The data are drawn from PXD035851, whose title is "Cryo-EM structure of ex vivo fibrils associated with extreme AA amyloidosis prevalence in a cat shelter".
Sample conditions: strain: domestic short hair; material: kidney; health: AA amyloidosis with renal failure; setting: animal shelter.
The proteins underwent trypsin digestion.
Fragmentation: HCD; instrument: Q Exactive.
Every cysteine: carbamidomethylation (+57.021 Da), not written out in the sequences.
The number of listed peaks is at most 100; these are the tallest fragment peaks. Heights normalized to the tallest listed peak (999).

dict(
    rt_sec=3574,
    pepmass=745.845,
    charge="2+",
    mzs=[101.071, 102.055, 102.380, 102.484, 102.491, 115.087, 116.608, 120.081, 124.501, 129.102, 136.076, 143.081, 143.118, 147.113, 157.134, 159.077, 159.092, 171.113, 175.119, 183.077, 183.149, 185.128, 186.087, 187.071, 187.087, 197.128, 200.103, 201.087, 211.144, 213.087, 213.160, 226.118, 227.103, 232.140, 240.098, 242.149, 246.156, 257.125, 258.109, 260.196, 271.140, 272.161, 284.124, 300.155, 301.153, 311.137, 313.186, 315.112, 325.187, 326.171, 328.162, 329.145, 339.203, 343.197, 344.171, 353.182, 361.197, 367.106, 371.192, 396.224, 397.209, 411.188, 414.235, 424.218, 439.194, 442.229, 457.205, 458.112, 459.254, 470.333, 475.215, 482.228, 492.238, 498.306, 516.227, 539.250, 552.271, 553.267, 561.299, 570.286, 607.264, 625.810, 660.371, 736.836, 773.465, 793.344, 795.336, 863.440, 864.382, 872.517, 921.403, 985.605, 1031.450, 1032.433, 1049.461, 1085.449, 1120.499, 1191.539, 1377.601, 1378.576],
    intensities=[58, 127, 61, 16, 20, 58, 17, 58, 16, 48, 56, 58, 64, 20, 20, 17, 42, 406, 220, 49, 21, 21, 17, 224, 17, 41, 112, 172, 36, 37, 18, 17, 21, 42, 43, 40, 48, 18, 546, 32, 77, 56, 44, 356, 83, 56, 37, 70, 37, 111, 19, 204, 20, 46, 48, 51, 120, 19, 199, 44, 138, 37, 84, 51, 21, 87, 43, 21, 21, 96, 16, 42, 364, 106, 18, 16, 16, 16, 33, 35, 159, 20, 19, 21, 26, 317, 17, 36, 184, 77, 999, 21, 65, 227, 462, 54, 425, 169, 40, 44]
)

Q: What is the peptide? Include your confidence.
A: LGEAAQGAWDMWR - firm

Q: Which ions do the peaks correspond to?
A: [(101.071, "imm. Q"), (102.055, "imm. E"), (115.087, "internal AA-CO"), (143.081, "internal AA"), (143.118, "a2+"), (159.077, "internal GE-CO"), (159.092, "imm. W"), (171.113, "b2+"), (175.119, "y1+"), (183.077, "internal EA-H2O"), (186.087, "internal QG"), (187.071, "internal GE"), (200.103, "internal AQ"), (201.087, "internal EA"), (240.098, "internal GEA-H2O"), (257.125, "internal AQG"), (258.109, "internal GEA"), (271.140, "internal AAQ"), (272.161, "a3+"), (300.155, "b3+"), (328.162, "internal AAQG"), (329.145, "internal GEAA"), (343.197, "a4+"), (344.171, "y2-NH3+"), (353.182, "b4-H2O+"), (361.197, "y2+"), (371.192, "b4+"), (414.235, "a5+"), (424.218, "b5-H2O+"), (442.229, "b5+"), (475.215, "y3-NH3+"), (492.238, "y3+"), (516.227, "y8-H2O++"), (553.267, "b6-NH3+"), (570.286, "b6+"), (607.264, "y4+"), (736.836, "precursor-H2O++"), (793.344, "y5+"), (864.382, "y6+"), (921.403, "y7+"), (1031.450, "y8-H2O+"), (1032.433, "y8-NH3+"), (1049.461, "y8+"), (1120.499, "y9+"), (1191.539, "y10+"), (1377.601, "y12+")]